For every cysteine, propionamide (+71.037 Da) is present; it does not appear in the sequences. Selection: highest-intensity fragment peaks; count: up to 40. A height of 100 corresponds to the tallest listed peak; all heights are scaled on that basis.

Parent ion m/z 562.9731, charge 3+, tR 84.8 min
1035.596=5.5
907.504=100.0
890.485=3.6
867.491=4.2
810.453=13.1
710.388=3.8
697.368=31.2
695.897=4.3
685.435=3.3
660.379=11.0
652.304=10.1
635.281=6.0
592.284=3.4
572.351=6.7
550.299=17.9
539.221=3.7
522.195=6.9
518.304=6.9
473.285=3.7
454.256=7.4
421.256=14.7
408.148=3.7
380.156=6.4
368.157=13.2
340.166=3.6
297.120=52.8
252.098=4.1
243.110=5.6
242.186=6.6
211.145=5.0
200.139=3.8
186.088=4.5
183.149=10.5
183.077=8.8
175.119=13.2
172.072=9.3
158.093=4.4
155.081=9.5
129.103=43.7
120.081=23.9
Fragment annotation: immonium F at 120.081, a_2 at 155.081, y_1-NH3 at 158.093, internal GN at 172.072, y_1 at 175.119, b_2 at 183.077, internal PL-CO at 183.149, internal AN at 186.088, internal PL at 211.145, internal LK at 242.186, internal NAG at 243.110, b_3 at 297.120, b_4 at 368.157, b_5-NH3 at 408.148, y_3 at 421.256, y_7++ at 454.256, y_8++ at 518.304, b_6-NH3 at 522.195, b_6 at 539.221, y_4 at 550.299, b_7-NH3 at 635.281, b_7 at 652.304, y_11++ at 660.379, y_12++ at 695.897, y_5 at 697.368, y_6 at 810.453, y_7-NH3 at 890.485, y_7 at 907.504, y_8 at 1035.596
Assignment: [Glu->pyro-Glu]-EANAGNLKPLFEFVR - more likely than not, 75%; or something else - less likely, 25%
Observed mass: 1685.897 Da

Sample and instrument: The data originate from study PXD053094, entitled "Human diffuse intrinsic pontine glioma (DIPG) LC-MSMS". Sample origin: Homo sapiens. Recorded for this sample: material: anti-Flag immunoprecipitate from whole-cell lysate; extract: Flag affinity pull-down, SDS-PAGE gel bands. Protein digestion was performed with trypsin. Instrument used: Q Exactive HF. Fragmentation used: HCD.